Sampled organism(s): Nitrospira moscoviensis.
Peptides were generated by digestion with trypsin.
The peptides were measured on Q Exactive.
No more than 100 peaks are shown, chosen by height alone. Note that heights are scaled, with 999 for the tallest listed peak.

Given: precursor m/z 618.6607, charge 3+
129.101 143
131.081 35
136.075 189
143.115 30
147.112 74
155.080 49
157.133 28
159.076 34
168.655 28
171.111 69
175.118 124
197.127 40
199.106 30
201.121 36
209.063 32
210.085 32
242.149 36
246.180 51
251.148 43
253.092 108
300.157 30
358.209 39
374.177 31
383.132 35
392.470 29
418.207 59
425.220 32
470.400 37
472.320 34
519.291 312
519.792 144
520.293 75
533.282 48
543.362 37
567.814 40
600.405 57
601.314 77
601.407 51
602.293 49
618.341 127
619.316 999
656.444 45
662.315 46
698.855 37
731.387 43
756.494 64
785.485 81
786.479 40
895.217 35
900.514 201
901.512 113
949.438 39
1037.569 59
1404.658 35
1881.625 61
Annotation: 147.112 [y1]; 246.180 [y2]; 600.405 [y6]; 756.494 [y8]; 251.148 [b2]; 533.282 [b5]; 662.315 [b6]; 129.101 [y1-H2O]; 136.075 [imm. Y]
Candidate: LHGPQEYDGTGVGLAIVK
Estimated probability: 90%
Calculated monoisotopic mass: 1852.9683 Da; Explained intensity: 16%; Backbone bonds with an ion: 7 of 17; Protein: histidine kinase (NITMOv2_1523, A0A0K2GAI2); Position in protein: 466-483; Protein's organism: Nitrospira moscoviensis; Measured neutral mass: 1852.960 Da